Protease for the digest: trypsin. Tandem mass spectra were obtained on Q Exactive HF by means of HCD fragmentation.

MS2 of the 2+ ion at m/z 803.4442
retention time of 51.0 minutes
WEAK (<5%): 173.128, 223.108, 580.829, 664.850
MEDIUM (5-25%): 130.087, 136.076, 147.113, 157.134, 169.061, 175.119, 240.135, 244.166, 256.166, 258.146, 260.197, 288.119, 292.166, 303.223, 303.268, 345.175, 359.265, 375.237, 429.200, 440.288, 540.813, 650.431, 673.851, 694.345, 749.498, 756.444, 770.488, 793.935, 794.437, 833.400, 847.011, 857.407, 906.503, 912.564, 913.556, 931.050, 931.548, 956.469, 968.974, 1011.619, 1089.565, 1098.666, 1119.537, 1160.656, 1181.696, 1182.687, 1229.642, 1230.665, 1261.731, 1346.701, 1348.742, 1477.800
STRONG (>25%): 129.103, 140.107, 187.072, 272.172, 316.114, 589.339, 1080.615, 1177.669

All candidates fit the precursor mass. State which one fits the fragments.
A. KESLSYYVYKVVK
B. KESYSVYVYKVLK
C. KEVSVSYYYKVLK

Best fit: B

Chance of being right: 90%
Interpreted peaks: 129.103 y1-18, 794.437 p-18^2, 240.135 b2-18, 1348.742 y11, 260.197 y2, 912.564 y7, 147.113 y1, 956.469 b8, 136.076 Imm-Y, 1477.800 y12, 1119.537 b9, 1098.666 y9, 359.265 y3, 694.345 b6, 673.851 b11^2, 1229.642 b10-18, 429.200 b7^2, 258.146 b2, 650.431 y5, 1346.701 b11, 1011.619 y8, 749.498 y6, 130.087 y1-17, 857.407 b7, 345.175 b3, 1261.731 y10, 664.850 b11-18^2